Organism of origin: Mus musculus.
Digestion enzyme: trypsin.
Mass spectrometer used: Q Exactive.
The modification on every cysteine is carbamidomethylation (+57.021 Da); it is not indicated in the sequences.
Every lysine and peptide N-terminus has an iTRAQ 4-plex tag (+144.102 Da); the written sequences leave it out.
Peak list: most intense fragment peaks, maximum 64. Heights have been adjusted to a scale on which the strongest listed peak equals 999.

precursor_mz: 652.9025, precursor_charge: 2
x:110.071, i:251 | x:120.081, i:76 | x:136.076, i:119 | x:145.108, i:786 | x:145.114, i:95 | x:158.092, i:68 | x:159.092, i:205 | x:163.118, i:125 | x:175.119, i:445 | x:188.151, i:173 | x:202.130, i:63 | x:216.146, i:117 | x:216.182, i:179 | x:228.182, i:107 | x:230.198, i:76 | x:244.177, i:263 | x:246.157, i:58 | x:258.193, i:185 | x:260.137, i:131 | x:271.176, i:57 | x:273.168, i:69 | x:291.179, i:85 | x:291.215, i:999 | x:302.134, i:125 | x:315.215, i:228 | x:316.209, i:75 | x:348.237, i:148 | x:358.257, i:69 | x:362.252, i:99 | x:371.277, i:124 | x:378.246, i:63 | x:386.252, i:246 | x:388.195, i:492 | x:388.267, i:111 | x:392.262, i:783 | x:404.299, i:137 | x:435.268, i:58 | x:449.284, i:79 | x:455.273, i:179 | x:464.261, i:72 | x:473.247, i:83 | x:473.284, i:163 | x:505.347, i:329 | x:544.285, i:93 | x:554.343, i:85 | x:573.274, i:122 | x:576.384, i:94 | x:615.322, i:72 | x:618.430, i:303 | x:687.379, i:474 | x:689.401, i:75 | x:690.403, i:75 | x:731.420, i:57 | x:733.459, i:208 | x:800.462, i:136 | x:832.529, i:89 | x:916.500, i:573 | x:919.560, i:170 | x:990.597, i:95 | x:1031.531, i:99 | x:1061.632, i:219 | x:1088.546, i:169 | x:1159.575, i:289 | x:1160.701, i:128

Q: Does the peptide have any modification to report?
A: No modifications to list.

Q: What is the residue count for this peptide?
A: Residues: 10.

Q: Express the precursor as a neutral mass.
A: That works out to 1303.790 Da: (m/z − 1.00728) × 2.

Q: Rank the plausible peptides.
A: VAASVDLITK (confidence 99%)

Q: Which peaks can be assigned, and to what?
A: 145.11 (tag ion), 216.18 (a1), 244.18 (b1), 291.22 (y1), 302.13 (internal SVD), 315.22 (b2), 358.26 (a3), 386.25 (b3), 392.26 (y2), 455.27 (b4-H2O), 473.28 (b4), 505.35 (y3), 554.34 (b5-H2O), 618.43 (y4), 687.38 (b6), 733.46 (y5), 800.46 (b7), 832.53 (y6), 919.56 (y7), 990.60 (y8), 1061.63 (y9)

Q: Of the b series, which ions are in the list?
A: b1, b2, b3, b4, b6 and b7.

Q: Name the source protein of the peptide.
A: Fatty acid synthase (Fasn, P19096), residues 2390 to 2399.

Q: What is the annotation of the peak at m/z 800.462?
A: That's b7 at m/z 800.462, in other words the first 7 residues (VAASVDL), charge 1+.